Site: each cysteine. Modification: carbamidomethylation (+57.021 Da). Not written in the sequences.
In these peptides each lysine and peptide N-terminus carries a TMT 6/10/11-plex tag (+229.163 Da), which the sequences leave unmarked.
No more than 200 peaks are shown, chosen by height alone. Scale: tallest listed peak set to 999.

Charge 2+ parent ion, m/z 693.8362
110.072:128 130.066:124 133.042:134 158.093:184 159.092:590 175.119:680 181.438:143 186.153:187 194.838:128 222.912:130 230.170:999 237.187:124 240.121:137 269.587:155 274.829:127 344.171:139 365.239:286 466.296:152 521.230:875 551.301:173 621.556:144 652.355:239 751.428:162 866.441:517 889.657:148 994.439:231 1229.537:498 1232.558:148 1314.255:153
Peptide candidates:
1) YTGTVDCWR 99%
Modifications: only the fixed ones | Chemical formula: C58[13C]4H92N15[15N]O18S | Explained intensity: 66% | Cleavages seen: 6 of 8 | Precursor neutral mass: 1385.658 Da | Order not shown by the fragments: T2-G3, C7-W8
Identified fragments: y1 (175.119), y3 (521.230), y8 (994.439), b3 (551.301), b4 (652.355), b5 (751.428), b6 (866.441), y1-NH3 (158.093), y2-NH3 (344.171), a1 (365.239), imm(C(cam)) (133.042), imm(W) (159.092), whole tag (230.170)

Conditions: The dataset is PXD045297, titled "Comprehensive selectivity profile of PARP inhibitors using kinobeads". Species sampled: Homo sapiens. Recorded for this sample: material: lysate mix of HEK293, K-562, HepG2 cells and placenta; method: kinobeads pull-down, TMT labelled. Peptides were produced with trypsin as the protease.